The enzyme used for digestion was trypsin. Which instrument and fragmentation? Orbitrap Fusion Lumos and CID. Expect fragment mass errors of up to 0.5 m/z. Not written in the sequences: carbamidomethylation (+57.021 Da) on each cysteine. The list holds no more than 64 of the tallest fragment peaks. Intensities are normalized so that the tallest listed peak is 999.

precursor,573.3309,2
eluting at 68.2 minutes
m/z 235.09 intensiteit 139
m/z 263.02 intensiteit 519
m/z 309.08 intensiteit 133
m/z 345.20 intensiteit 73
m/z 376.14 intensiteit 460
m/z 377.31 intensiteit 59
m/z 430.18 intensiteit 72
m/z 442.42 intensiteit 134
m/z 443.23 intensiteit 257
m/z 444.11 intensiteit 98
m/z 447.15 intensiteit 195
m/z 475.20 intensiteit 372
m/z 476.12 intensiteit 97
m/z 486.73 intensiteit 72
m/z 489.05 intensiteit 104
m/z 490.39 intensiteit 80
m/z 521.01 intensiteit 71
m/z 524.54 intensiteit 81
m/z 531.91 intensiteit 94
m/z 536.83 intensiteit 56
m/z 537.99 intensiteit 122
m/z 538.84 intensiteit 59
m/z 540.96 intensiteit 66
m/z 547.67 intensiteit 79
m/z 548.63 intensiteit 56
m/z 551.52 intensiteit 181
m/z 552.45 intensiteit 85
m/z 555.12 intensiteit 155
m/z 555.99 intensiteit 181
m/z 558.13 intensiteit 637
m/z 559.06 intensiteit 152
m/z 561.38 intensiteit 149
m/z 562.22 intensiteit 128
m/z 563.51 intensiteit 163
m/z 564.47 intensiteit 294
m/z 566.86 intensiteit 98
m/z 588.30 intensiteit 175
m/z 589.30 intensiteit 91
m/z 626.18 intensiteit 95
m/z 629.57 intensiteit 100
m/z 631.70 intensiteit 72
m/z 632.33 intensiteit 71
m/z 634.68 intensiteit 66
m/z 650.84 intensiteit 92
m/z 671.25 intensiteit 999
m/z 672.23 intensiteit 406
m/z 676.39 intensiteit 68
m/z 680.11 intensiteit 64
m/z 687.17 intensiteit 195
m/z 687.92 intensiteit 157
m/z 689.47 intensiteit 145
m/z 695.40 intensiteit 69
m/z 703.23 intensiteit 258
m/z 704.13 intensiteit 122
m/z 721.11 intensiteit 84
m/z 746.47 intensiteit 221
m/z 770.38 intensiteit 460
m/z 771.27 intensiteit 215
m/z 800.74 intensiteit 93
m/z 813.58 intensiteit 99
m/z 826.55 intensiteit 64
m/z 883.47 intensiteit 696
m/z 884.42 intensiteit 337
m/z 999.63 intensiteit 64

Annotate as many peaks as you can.
y6 671.25 | y8 883.47 | y5 558.13 | b2 263.02 | b3 376.14 | y7 770.38 | y6 isotope 672.23 | b4 475.20 | y8 isotope 884.42 | prec-H2O++ 564.47 | b6 703.23 | y4 443.23 | y7 isotope 771.27 | a4 447.15 | b5 588.30 | y5 isotope 559.06 | a2 235.09 | y8++ 442.42 | b6 isotope 704.13 | y4 isotope 444.11 | b4 isotope 476.12 | b5 isotope 589.30 | b9 999.63 | b3 isotope 377.31

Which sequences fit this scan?
VYLVLDPQAK
Certainty: 0.99

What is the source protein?
Uncharacterized protein (PIBRA_LOCUS7610, A0A9P0TI55, Pieris brassicae), residues 114 to 123 (other genes whose proteins hold it: 1).

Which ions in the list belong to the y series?
y4, y5, y6, y7 and y8.